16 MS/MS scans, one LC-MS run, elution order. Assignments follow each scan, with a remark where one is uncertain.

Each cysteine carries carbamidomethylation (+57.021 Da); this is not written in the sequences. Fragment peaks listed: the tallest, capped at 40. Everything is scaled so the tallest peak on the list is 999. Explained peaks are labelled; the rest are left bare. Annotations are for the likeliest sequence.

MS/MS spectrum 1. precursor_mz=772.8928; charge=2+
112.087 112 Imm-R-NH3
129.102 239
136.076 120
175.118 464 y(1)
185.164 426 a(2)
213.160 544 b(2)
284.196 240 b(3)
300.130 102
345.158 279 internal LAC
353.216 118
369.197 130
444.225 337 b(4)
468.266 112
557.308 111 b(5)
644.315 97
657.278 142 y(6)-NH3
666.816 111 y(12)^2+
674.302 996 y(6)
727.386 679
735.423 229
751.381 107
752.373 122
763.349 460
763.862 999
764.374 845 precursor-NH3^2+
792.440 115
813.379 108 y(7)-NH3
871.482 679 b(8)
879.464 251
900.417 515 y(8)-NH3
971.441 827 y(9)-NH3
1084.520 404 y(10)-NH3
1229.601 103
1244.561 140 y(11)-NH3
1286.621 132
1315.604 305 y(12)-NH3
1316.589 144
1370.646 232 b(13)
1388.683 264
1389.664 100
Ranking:
  VLACIASRPGQCGR [90%]
Intensity explained: 63%; Bond coverage: 6 of 13; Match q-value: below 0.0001; Protein match: 40S ribosomal protein S8 (100117715, A0A7M7G4N5); Position in protein: 171-184; Stretches of unproven order: V1-L2, A6-R8, P9-G13

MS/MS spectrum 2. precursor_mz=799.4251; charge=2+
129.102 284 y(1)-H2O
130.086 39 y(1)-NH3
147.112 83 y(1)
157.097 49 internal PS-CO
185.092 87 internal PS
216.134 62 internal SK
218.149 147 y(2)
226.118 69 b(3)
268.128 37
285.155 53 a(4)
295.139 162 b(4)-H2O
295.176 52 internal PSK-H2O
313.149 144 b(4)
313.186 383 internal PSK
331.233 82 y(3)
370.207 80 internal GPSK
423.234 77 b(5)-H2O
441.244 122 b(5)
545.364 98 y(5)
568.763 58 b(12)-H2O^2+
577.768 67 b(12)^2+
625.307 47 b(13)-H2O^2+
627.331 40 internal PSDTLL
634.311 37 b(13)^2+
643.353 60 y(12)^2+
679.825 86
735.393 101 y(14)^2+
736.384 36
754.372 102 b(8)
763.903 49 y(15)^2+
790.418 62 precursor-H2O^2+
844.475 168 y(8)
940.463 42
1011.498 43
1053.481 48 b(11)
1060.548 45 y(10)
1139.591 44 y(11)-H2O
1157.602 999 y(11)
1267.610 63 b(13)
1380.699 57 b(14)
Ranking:
  AGPSKPSEPSDTLLAK [99%]
Intensity explained: 94%; Bond coverage: 12 of 15; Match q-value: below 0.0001; Stretches of unproven order: S7-E8, P9-D11

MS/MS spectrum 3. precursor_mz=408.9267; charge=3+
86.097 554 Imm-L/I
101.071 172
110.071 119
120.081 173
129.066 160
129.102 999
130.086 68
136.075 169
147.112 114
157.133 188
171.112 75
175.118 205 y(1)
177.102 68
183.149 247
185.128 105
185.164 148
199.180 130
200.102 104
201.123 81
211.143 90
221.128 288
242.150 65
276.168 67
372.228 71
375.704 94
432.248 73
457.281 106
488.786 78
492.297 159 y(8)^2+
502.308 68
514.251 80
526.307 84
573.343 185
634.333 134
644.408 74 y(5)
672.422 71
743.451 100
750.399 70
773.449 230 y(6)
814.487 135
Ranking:
  LKPIEVELKR [90%]
Intensity explained: 20%; Bond coverage: 4 of 9; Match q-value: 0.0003; Protein match: GOLD domain-containing protein (100114539, A0A7M7J2I1); Position in protein: 135-144; Stretches of unproven order: L1-K2, P3-I4, V6-K9
Probable co-eluting peptide: GAALVAAVAAQKR [z=3] - b(2) (129.066), b(3) (200.102), y(4) (502.308), y(5) (573.343), y(7) (743.451), y(8) (814.487)

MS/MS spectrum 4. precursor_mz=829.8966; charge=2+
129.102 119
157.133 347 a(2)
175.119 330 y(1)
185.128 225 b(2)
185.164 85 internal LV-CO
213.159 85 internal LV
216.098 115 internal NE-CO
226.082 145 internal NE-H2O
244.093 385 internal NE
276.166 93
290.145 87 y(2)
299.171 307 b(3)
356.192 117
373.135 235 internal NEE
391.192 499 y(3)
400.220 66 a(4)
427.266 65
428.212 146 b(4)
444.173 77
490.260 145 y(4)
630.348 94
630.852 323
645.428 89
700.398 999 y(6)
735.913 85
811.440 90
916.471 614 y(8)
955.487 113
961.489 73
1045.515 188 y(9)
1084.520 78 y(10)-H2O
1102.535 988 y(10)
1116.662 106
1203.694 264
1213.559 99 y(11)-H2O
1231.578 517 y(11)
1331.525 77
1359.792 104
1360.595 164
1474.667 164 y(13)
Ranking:
  AINEEGESEPLVTDR [99%]
Intensity explained: 77%; Bond coverage: 11 of 14; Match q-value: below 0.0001; Stretches of unproven order: A1-I2, S8-E9, P10-L11
Probable co-eluting peptide: VAQGVSGSIVDKGTVLK [z=2] - b(4) (356.192), y(6) (645.428), y(11) (1116.662), y(12) (1203.694)

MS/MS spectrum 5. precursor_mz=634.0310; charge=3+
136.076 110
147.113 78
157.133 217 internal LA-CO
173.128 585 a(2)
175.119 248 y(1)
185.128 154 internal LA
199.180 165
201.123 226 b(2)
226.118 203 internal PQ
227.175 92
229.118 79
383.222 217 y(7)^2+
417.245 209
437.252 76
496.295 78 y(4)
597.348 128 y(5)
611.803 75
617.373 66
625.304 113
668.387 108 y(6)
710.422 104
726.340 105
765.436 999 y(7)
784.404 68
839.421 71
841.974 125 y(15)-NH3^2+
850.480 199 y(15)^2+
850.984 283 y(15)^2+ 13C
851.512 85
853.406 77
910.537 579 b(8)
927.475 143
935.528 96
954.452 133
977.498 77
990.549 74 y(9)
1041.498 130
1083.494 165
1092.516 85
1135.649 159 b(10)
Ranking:
  SITIRPLEPQPATHLAR [90%]
Intensity explained: 66%; Bond coverage: 7 of 16; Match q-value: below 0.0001; Protein match: Tr-type G domain-containing protein (A0A7M7Q893); Position in protein: 923-939; Stretches of unproven order: S1-I2, T3-E8, P9-Q10, H14-A16

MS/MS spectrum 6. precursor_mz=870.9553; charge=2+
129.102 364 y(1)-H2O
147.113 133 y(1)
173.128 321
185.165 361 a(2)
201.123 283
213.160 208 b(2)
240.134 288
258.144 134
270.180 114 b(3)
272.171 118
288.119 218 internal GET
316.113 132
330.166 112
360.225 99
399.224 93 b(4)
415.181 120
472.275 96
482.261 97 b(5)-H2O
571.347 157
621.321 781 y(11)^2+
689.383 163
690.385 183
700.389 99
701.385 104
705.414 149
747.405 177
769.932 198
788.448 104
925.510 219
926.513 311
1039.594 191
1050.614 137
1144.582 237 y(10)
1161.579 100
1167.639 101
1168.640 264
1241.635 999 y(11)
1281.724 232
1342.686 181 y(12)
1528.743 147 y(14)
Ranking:
  VIGETPPTAEQLEQTK [90%]
Intensity explained: 46%; Bond coverage: 6 of 15; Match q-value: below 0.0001; Stretches of unproven order: V1-I2, P7-T15
Probable co-eluting peptide: TVEKLEIHVSELNVK [z=2] - b(2) (201.123), b(3) (330.166), y(3) (360.225), b(5) (571.347), y(6) (689.383), b(6) (700.389), y(7) (788.448), y(8) (925.510), y(10) (1167.639)

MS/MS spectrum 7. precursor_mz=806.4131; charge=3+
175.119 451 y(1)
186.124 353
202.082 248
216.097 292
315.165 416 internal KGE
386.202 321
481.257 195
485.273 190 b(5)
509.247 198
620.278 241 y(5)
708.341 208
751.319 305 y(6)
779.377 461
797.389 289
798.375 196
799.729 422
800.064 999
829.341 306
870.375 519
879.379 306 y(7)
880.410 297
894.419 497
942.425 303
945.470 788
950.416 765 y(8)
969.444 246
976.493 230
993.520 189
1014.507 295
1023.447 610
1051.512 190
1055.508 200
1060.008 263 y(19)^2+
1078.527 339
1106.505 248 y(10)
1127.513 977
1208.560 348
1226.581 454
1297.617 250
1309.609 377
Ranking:
  IGKGEVIKGWDQGVAQMCVGER [90%]
Intensity explained: 22%; Bond coverage: 8 of 21; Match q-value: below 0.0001; Protein match: peptidylprolyl isomerase (100119136, A0A7M7HDK8); Position in protein: 51-72; Stretches of unproven order: I1-K3, G4-E5, V6-Q12, G13-V14, C18-E21
Probable co-eluting peptide: QLFHPEQLITGKEDAANNYAR [z=3] - y(6) (708.341), y(7) (779.377), b(8) (993.520), y(9) (1023.447), y(11) (1208.560), y(12) (1309.609)

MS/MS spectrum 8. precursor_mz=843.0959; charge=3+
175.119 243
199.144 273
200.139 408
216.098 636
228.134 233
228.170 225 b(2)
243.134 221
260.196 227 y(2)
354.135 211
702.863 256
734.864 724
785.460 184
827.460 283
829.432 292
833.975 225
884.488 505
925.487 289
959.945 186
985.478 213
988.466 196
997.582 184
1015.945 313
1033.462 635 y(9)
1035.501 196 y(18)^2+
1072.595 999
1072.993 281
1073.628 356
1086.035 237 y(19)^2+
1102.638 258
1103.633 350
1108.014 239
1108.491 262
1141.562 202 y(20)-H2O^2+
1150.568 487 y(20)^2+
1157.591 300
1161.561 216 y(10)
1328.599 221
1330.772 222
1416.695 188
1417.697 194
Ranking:
  VKETTFYDLLGVKPGCSQEDLK [90%]
Intensity explained: 20%; Bond coverage: 6 of 21; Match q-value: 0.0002; Protein match: Uncharacterized protein (A0A7M7T8T3); Position in protein: 2-23; Stretches of unproven order: V1-K2, T5-V12, P14-D20, L21-K22

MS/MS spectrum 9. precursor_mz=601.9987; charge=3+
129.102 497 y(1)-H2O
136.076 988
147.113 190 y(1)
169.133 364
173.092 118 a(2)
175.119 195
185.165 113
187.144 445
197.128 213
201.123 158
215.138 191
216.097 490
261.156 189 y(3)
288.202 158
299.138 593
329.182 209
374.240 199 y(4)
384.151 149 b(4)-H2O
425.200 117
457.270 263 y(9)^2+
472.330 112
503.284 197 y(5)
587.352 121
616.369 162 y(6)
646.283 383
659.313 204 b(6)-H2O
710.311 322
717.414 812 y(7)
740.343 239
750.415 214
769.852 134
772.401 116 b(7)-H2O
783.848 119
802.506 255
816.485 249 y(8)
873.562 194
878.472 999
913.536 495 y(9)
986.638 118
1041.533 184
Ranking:
  EASNKFLTPVTLELGGK [99%]
Intensity explained: 33%; Bond coverage: 8 of 16; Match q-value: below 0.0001; Protein match: Aldehyde dehydrogenase domain-containing protein (100113596, A0A7M7QFQ1); Position in protein: 353-369; Stretches of unproven order: E1-T8
Probable co-eluting peptide: YYGAYDLLAR [z=2] - y(1) (175.119), y(5) (587.352), y(6) (750.415), y(8) (878.472), y(9) (1041.533)

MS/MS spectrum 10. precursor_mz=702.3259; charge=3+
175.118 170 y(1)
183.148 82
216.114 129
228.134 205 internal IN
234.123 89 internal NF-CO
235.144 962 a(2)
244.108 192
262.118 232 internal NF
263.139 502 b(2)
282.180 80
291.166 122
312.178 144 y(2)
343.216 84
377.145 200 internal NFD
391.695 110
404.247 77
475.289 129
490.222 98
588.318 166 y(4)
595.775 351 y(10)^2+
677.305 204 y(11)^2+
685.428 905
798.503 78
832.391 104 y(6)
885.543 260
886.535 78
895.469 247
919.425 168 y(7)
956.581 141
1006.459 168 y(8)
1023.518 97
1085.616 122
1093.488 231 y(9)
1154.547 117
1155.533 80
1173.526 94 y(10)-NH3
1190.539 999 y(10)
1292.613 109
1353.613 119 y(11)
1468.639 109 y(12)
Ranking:
  YVINFDYPSSSEDYIHR [99%]
Intensity explained: 61%; Bond coverage: 11 of 16; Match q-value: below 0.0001; Protein match: RNA helicase (100119520, A0A7M7QJ42); Position in protein: 470-486; Stretches of unproven order: Y1-V2, I3-F5, E12-D13, Y14-I15

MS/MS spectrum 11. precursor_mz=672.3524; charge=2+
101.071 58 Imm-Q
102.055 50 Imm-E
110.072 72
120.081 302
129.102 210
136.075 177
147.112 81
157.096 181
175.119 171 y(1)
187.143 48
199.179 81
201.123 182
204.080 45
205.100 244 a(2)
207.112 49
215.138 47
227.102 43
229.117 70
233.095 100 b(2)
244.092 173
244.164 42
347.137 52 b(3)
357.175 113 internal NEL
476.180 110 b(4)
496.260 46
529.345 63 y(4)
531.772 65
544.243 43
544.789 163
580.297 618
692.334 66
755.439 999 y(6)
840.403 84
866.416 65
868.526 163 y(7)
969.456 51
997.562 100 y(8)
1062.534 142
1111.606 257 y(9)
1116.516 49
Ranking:
  TMNELPELLQR [99%]
Intensity explained: 44%; Bond coverage: 6 of 10; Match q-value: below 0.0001; Stretches of unproven order: T1-M2, P6-E7, L8-Q10

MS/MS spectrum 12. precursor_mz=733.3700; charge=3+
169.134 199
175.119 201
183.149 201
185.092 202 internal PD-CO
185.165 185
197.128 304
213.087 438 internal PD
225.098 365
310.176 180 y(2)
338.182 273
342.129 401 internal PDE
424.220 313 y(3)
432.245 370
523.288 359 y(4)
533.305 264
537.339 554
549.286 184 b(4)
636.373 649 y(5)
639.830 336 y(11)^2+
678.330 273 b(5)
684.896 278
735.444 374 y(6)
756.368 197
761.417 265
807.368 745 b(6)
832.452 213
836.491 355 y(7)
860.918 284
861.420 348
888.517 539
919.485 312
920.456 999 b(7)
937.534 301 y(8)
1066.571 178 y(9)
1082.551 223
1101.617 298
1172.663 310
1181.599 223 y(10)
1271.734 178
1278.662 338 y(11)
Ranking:
  KCFIEEIPDETTVIVNYK [99%]
Intensity explained: 52%; Bond coverage: 13 of 17; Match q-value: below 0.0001; Protein match: GOLD domain-containing protein (A0A7M7LJH2); Position in protein: 32-49; Stretches of unproven order: K1-I4, Y17-K18

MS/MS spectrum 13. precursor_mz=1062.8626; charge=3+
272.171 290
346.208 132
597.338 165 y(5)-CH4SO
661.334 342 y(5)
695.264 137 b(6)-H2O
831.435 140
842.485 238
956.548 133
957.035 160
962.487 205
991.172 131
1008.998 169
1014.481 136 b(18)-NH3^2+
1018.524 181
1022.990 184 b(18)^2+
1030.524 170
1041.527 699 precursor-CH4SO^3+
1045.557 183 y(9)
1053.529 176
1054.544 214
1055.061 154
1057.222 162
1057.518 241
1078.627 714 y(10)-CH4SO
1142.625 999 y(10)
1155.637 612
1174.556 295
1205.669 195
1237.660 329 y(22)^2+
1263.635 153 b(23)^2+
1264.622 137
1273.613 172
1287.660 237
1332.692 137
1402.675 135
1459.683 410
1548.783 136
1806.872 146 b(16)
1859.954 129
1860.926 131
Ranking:
  TDFDSFPDKVAIQLNDTHPSLAIPELM(+15.99)R [60%]
  another sequence or form [40%]

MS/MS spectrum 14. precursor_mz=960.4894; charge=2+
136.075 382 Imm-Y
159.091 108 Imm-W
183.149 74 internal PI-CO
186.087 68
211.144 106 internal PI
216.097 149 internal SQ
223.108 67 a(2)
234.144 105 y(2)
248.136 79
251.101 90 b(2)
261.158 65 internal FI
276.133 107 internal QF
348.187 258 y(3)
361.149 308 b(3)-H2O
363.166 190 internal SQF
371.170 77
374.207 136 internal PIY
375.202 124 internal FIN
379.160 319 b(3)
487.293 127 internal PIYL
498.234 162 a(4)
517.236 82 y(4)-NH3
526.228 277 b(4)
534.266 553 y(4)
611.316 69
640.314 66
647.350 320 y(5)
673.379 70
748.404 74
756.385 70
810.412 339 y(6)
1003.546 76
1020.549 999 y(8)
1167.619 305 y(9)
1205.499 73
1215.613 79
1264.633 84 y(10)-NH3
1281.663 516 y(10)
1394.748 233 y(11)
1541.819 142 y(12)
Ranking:
  YSQFINFPIYLWNSK [99%]
Intensity explained: 89%; Bond coverage: 11 of 14; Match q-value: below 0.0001; Protein match: Heat shock protein 83 (100114164, A0A7M7G1R4); Position in protein: 271-285; Stretches of unproven order: Y1-S2, P8-I9, S14-K15

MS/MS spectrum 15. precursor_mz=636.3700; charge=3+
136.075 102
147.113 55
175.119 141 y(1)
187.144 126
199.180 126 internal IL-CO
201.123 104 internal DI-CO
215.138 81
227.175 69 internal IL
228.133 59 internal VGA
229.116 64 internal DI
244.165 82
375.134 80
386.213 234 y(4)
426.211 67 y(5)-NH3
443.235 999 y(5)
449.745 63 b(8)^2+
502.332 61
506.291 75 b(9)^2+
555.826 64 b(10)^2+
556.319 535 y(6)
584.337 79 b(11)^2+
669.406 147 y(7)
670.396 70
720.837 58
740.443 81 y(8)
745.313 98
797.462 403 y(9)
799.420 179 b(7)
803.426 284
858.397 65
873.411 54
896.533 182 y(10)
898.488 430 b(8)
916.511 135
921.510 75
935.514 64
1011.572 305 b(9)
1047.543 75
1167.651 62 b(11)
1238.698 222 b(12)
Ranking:
  KDIEIAEVIVGAILGPGGR [99%]
Intensity explained: 75%; Bond coverage: 10 of 18; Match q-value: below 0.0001; Protein match: K Homology domain-containing protein (A0A7M7HCV5); Position in protein: 446-464; Stretches of unproven order: K1-E7, P16-G18

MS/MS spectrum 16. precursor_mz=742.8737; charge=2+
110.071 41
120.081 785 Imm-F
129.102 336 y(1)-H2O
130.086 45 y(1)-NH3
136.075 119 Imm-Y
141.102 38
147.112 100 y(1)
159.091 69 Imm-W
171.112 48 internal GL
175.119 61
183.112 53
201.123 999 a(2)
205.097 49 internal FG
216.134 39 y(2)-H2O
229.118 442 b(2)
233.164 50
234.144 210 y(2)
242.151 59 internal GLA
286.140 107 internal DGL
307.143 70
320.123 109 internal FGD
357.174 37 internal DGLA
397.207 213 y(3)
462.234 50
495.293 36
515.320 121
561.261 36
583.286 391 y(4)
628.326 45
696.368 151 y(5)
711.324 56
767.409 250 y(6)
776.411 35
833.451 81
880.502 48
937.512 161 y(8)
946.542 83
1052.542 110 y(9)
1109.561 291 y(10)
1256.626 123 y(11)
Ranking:
  DLFGDGLAIWYSK [99%]
Intensity explained: 85%; Bond coverage: 10 of 12; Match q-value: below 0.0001; Protein match: L-type lectin-like domain-containing protein (100119012, A0A7M7HAT4); Position in protein: 100-112; Stretches of unproven order: D1-L2, G6-L7

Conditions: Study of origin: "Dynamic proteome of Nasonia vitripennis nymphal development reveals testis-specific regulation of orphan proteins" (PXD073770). Origin (species): Nasonia vitripennis. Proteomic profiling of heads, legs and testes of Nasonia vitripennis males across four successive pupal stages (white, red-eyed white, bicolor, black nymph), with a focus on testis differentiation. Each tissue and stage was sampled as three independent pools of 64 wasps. Digestion protease: trypsin. MS instrument: Q Exactive HF.